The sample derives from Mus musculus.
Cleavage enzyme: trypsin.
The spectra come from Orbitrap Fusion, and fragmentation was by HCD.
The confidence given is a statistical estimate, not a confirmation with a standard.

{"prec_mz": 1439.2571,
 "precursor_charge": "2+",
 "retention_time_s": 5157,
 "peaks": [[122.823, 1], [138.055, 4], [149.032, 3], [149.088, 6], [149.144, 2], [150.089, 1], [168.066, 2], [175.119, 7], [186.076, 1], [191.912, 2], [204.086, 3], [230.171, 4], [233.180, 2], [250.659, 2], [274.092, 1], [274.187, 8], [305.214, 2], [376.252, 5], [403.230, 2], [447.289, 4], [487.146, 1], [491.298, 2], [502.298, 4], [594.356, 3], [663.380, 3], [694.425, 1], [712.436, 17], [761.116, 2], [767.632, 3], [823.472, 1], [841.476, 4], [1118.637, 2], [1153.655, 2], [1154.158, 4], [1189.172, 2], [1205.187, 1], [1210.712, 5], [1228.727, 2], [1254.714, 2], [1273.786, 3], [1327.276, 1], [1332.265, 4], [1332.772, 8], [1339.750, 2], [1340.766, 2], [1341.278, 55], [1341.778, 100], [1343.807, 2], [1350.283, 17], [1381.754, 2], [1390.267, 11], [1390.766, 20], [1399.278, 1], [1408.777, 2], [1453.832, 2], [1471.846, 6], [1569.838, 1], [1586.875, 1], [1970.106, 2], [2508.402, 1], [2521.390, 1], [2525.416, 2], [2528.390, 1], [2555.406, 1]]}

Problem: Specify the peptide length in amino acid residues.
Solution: Number of residues: 16.

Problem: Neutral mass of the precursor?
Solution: The calculation (m/z − 1.00728) × 2 returns 2876.500 Da.

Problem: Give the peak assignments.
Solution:
| m/z | ion |
|---|---|
| 175.119 | y1 |
| 274.187 | y2 |
| 403.230 | y3 |
| 502.298 | y4 |
| 712.436 | y6 |
| 841.476 | y7 |
| 1273.786 | y8 |
| 376.252 | b1 |
| 447.289 | b2 |
| 594.356 | b3 |
| 694.425 | y6-H2O |
| 823.472 | y7-H2O |
| 1471.846 | y10-H3PO4 |
| 1586.875 | y11-H3PO4 |
| 663.380 | b4-H3PO4 |
| 1210.712 | b6-H3PO4 |
| 1339.750 | b7-H3PO4 |
| 1390.267 | prec-H3PO4++ |
| 305.214 | whole tag |
| 1390.766 | prec-H3PO4++ isotope |

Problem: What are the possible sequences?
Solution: [TMTpro]-AAFS[Phospho]K[TMTpro]DES[Phospho]K[TMTpro]EPIVEVR
Est. probability: 99%
Runners-up: none

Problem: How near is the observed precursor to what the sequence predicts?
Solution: The expected m/z is 1439.2527, making the error +3.1 ppm.

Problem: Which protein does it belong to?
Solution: Neural cell adhesion molecule 1 (Ncam1, P13595), residues 767 to 782.

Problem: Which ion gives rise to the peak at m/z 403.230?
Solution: The annotation at m/z 403.230 is y3, which stands for the last 3 residues (EVR), charge 1+.